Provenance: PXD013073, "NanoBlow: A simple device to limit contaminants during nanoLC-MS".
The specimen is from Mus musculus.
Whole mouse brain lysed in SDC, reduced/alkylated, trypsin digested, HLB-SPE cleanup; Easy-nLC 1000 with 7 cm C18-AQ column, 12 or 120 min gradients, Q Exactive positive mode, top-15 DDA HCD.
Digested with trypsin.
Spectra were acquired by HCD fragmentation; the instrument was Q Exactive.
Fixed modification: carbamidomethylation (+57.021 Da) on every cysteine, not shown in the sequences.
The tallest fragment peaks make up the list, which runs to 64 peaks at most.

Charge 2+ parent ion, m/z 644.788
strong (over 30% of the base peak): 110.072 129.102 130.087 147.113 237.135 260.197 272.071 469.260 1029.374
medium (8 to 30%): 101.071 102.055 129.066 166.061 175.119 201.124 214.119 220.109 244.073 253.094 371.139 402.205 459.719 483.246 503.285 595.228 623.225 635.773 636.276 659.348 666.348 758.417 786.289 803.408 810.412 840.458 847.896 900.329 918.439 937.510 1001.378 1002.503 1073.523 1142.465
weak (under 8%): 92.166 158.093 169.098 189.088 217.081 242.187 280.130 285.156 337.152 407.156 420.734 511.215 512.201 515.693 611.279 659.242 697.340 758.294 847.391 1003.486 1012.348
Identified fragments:
y1 +K	147.113
y2 +I	260.197
y4 +NE	503.285
y5 +Y	666.348
y6 +H	803.408
y6^2	402.205
y7 +D	918.439
y7^2	459.719
b2 +(pyro)-QC	272.071
b3 +V	371.139
b5 +DH	623.225
b6 +Y	786.289
b7 +N	900.329
b8 +E	1029.374
b9 +I	1142.465
y1-H2O	129.102
y1-NH3	130.087
y2-H2O	242.187
b8-NH3	1012.348
a2	244.073
a5	595.228
a6	758.294
a8	1001.378
precursor-H2O^2	635.773
precursor-NH3^2	636.276
int DH	253.094
int YNE	407.156
immonium Q	101.071
immonium E	102.055
immonium H	110.072
Call: (pyro)-QCVDHYNEIK
Estimated probability: 0.99
Alternative assignments: none
Chemical formula: C55H81N15O19S
Explained intensity: 65%
Cleavages seen: 8 of 9
Precursor neutral mass: 1287.561 Da
Residues whose order the peaks leave open: Q1-C2
Probable second peptide in the scan: VNADEVGGEALGR [z=2] - y1 175.119, b2 214.119, b3 285.156, y7 659.348, y8 758.417, y11 1073.523